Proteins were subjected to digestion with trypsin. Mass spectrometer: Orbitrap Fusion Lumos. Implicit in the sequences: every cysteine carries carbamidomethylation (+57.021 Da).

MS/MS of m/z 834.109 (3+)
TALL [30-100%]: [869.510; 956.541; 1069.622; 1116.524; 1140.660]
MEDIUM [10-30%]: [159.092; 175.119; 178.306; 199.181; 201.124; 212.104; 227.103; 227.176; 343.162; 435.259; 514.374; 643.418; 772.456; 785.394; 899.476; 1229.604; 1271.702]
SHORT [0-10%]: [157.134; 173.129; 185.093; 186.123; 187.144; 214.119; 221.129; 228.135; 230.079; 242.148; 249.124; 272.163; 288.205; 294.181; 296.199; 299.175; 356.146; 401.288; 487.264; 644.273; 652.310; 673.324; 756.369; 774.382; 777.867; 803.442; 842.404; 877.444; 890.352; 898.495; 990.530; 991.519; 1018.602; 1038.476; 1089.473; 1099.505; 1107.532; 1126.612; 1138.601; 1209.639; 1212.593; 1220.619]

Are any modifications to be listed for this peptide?
Yes; oxidation on M11.

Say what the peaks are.
y1 175.119 | y2 288.205 | y3 401.288 | y4 514.374 | y5 643.418 | y6 772.456 | y7 869.510 | y7 2+ 435.259 | y8 956.541 | y9 1069.622 | b2 228.135 | internal PEE 356.146

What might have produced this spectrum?
1) LNEGEELEELM[Oxidation]KLSPEELLLR, 90%

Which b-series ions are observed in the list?
b2.

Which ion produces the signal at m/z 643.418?
Identity of m/z 643.418: y5 - the last 5 residues (ELLLR), charge 1+.